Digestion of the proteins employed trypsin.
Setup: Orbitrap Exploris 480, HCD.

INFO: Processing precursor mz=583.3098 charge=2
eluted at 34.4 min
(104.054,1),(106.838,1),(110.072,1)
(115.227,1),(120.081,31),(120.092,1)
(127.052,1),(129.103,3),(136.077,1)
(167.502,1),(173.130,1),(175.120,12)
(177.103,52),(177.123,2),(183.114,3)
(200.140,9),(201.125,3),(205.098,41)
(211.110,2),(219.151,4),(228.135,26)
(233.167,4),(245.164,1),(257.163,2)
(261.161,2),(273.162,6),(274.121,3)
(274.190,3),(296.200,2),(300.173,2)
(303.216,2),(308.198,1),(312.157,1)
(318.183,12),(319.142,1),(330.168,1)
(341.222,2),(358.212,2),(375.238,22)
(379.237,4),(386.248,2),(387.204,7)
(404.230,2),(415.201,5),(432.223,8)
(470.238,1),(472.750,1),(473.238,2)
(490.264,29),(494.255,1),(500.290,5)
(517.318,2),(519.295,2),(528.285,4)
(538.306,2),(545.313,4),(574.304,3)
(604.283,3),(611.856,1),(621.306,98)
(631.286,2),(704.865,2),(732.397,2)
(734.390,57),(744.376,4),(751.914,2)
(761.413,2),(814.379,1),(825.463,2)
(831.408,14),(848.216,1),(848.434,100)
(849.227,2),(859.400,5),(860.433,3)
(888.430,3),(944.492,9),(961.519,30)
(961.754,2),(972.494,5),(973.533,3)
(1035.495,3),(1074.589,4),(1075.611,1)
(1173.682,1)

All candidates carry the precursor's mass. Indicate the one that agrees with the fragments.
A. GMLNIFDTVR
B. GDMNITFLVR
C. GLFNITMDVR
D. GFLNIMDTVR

D, that is, GFLNIMDTVR.

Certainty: 0.99
Ions assigned: 104.05 imm(M) | 120.08 imm(F) | 173.13 TV-CO internal | 175.12 y1 | 177.10 a2 | 183.11 TV-H2O internal | 200.14 LN-CO internal | 201.13 TV internal | 205.10 b2 | 228.14 LN internal | 233.17 FL-CO internal | 257.16 y2-NH3 | 261.16 FL internal | 274.19 y2 | 300.17 b3-H2O | 318.18 b3 | 341.22 LNI internal | 358.21 y3-NH3 | 375.24 y3 | 404.23 a4 | 415.20 b4-NH3 | 432.22 b4 | 472.75 y8-NH3²⁺ | 473.24 y4-NH3 | 490.26 y4 | 517.32 a5 | 528.29 b5-NH3 | 545.31 b5 | 574.30 parent-H2O²⁺ | 604.28 y5-NH3 | 621.31 y5 | 734.39 y6 | 831.41 y7-NH3 | 848.43 y7 | 944.49 y8-NH3 | 961.52 y8